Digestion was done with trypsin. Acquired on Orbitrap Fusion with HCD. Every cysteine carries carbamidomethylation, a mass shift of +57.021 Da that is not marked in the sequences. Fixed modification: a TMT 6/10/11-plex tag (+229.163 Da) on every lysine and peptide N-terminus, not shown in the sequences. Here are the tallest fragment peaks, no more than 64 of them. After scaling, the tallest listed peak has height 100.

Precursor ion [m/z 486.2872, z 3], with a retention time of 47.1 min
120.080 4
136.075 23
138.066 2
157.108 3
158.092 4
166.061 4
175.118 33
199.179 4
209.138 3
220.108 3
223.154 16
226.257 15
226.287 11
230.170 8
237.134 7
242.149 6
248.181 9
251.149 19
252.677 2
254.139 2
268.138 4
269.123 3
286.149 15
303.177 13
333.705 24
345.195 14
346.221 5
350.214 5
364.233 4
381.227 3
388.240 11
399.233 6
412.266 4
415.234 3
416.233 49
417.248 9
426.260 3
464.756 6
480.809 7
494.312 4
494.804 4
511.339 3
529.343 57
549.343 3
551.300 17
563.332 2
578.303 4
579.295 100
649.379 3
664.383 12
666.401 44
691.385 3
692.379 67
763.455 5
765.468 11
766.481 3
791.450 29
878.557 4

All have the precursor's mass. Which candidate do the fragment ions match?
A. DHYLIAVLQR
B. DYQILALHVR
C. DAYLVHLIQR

Select C (DAYLVHLIQR).

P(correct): 99%
Explained peaks:
m/z 136.075: imm Y
m/z 157.108: y_1-18
m/z 158.092: y_1-17
m/z 175.118: y_1
m/z 209.138: int VH-28
m/z 223.154: int HL-28
m/z 230.170: whole tag
m/z 237.134: int VH
m/z 242.149: int IQ
m/z 251.149: int HL
m/z 286.149: y_2-17
m/z 303.177: y_2
m/z 333.705: y_5(2+)
m/z 345.195: b_1
m/z 350.214: int LVH
m/z 364.233: int HLI
m/z 388.240: a_2
m/z 399.233: y_3-17
m/z 416.233: b_2
m/z 464.756: b_6(2+)
m/z 529.343: y_4
m/z 551.300: a_3
m/z 579.295: b_3
m/z 649.379: y_5-17
m/z 664.383: a_4
m/z 666.401: y_5
m/z 692.379: b_4
m/z 763.455: a_5
m/z 765.468: y_6
m/z 791.450: b_5
m/z 878.557: y_7